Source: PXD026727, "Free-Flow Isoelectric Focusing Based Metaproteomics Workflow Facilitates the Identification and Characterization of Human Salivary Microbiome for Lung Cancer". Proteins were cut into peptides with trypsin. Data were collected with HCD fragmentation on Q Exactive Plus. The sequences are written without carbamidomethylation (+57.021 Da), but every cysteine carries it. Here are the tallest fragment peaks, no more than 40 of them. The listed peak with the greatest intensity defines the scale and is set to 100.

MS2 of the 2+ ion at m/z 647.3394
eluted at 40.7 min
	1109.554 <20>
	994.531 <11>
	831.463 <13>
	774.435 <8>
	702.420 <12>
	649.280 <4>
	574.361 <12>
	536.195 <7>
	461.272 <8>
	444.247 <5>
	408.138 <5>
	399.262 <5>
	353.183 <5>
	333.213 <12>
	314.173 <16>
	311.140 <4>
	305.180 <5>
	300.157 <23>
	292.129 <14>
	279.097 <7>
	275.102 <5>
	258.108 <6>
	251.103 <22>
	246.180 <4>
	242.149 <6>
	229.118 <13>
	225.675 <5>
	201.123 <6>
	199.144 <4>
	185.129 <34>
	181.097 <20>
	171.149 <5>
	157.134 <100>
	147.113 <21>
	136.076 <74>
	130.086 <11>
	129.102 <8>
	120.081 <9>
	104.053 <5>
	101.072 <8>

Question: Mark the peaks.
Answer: y1 +K at 147.113; y2 +V at 246.180; y3 +S at 333.213; y4 +Q at 461.272; y5 +L at 574.361; y6 +Q at 702.420; y7 +E at 831.463; y8 +Y at 994.531; y9 +D at 1109.554; b2 +AL at 185.129; b3 +D at 300.157; y1-H2O at 129.102; y1-NH3 at 130.086; y4-NH3 at 444.247; a2 at 157.134; internal LD-CO at 201.123; internal LD at 229.118; internal QL at 242.149; internal DY-CO at 251.103; internal EQ at 258.108; internal DY at 279.097; internal DYE at 408.138; internal DYEQ at 536.195; immonium Q at 101.072; immonium Y at 136.076

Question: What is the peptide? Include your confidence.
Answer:
1. ALDYEQLQSVK | confident, 99%

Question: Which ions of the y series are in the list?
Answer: y1, y2, y3, y4, y5, y6, y7, y8 and y9.

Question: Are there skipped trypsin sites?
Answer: No site was missed.

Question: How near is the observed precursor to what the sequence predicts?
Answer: The calculated value is m/z 647.3379, and the resulting error is +2.3 ppm.

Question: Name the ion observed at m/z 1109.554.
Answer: The ion observed at m/z 1109.554 is y9. It represents the last 9 residues (DYEQLQSVK), charge 1+.